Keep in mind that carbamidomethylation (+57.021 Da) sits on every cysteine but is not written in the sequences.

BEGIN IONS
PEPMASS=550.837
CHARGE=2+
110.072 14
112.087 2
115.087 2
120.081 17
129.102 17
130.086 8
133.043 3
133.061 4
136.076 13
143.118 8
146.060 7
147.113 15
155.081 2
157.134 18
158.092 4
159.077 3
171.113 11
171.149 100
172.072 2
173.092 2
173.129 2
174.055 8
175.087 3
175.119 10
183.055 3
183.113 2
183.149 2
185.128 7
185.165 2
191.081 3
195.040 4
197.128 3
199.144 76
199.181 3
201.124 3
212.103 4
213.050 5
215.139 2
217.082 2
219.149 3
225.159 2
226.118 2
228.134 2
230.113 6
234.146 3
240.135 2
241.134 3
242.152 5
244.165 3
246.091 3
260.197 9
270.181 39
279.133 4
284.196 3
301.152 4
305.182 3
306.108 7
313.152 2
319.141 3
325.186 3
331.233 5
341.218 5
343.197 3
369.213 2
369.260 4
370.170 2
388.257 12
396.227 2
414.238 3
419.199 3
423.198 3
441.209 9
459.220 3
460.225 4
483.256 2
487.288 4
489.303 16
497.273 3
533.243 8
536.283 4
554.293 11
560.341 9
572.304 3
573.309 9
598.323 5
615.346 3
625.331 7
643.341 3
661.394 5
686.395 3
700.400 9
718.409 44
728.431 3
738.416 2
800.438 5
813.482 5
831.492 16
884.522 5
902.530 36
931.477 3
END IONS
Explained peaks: 147.113 y1 +K; 260.197 y2 +L; 331.233 y3 +A; 388.257 y4 +G; 489.303 y5 +T; 560.341 y6 +A; 661.394 y7 +T; 718.409 y8 +G; 831.492 y9 +L; 902.530 y10 +A; 199.144 b2 +VV; 270.181 b3 +A; 129.102 y1-H2O; 130.086 y1-NH3; 700.400 y8-H2O; 813.482 y9-H2O; 884.522 y10-H2O; 171.149 a2; 143.118 internal-VA-CO; 155.081 internal-TA-H2O; 157.134 internal-AL-CO; 159.077 internal-GT; 171.113 internal-VA; 173.092 internal-TA; 185.128 internal-AL; 212.103 internal-GTA-H2O; 230.113 internal-GTA; 242.152 internal-ALG; 284.196 internal-VAL; 301.152 internal-ATGA; 341.218 internal-VALG; 343.197 internal-ALGT
Plausible peptides:
1) VVALGTATGALK	99%
Modified residues: none; Molecular formula: C49H89N13O15; Calculated mass: 1099.6601 Da; Share of listed intensity explained: 64%; Bond coverage: 10 of 11; Measured neutral mass: 1099.659 Da; Order taken from the database: none

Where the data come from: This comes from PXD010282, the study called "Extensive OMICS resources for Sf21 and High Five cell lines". The study covers Spodoptera frugiperda and Trichoplusia ni. Experimental condition: strain: Sf21; material: cells; extract: tryptic peptides, high pH reversed-phase prefractionated; method: MaxQuant Andromeda peak list, HCD FTMS. The protease used was trypsin. Peaks come from MaxQuant's processed lists, in which most multiply charged fragments are given as 1+.